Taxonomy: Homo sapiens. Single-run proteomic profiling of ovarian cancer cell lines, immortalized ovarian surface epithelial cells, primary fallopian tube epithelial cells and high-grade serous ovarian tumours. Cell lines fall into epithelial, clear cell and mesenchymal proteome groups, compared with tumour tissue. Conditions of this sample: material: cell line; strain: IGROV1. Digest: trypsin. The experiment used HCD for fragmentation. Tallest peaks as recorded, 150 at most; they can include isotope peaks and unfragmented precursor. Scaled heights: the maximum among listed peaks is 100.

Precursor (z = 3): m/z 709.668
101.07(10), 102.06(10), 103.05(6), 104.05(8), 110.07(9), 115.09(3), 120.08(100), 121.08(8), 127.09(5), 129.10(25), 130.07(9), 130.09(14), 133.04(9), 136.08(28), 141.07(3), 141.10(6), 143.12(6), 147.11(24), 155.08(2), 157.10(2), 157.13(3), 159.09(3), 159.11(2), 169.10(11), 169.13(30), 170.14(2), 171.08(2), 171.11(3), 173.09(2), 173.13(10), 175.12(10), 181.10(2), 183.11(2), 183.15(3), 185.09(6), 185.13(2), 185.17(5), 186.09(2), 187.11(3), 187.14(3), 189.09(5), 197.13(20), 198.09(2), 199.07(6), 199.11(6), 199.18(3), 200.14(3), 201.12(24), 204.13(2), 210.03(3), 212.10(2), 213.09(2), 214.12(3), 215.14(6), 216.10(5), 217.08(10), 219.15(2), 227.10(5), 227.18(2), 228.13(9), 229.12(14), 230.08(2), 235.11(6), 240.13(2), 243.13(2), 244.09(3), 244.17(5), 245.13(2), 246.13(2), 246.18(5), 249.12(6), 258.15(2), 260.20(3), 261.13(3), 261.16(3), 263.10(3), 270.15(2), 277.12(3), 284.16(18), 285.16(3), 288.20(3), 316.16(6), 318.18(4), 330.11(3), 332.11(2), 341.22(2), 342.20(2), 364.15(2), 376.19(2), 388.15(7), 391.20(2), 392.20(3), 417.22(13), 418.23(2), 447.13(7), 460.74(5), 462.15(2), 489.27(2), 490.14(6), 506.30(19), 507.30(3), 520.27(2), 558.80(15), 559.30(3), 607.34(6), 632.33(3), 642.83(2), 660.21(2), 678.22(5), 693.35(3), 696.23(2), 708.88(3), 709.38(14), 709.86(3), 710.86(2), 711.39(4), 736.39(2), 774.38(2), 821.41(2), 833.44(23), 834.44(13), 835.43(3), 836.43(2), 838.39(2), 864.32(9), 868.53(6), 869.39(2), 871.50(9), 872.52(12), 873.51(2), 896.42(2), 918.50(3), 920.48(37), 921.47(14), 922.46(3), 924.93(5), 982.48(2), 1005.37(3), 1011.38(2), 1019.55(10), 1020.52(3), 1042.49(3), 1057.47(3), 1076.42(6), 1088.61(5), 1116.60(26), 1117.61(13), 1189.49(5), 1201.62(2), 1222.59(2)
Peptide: ESMC(cam)STPAFPVSPETPYVK [0.99]
Formula: C94H143N21O31S2 | Intensity explained: 62% | Bond coverage: 12 of 18 | Taxon: Homo sapiens
Fragment ions: a1 at 102.06, M immonium at 104.05, F immonium at 120.08, F immonium isotope at 121.08, y1-18 at 129.10, y1-17 at 130.09, C(cam) immonium at 133.04, Y immonium at 136.08, internal-PA-28 at 141.10, y1 at 147.11, internal-SP-28 at 157.10, internal-VS-28 at 159.11, internal-PA at 169.10, internal-PV-28 at 169.13, internal-PV-28 isotope at 170.14, internal-TP-28 at 171.11, internal-TP-18 at 181.10, internal-SP at 185.09, internal-VS at 187.11, a2 at 189.09, internal-PV at 197.13, b2-18 at 199.07, internal-TP at 199.11, b2 at 217.08, internal-PE at 227.10, internal-FP at 245.13, y2 at 246.18, internal-PY at 261.13, internal-TPA at 270.15, internal-PVS at 284.16, internal-PAF at 316.16, b3-18 at 330.11, y7^2 at 417.22, y8^2 at 460.74, y4-17 at 489.27, b4-18 at 490.14, y4 at 506.30, y4 isotope at 507.30, y10^2 at 558.80, y10^2 isotope at 559.30, y5 at 607.34, y11^2 at 632.33, b6-18 at 678.22, b6 at 696.23, y6 at 736.39, y7 at 833.44, y7 isotope at 834.44, b8 at 864.32, y8 at 920.48, y8 isotope at 921.47, b9 at 1011.38, y9 at 1019.55, y10 at 1116.60, y10 isotope at 1117.61, b11-18 at 1189.49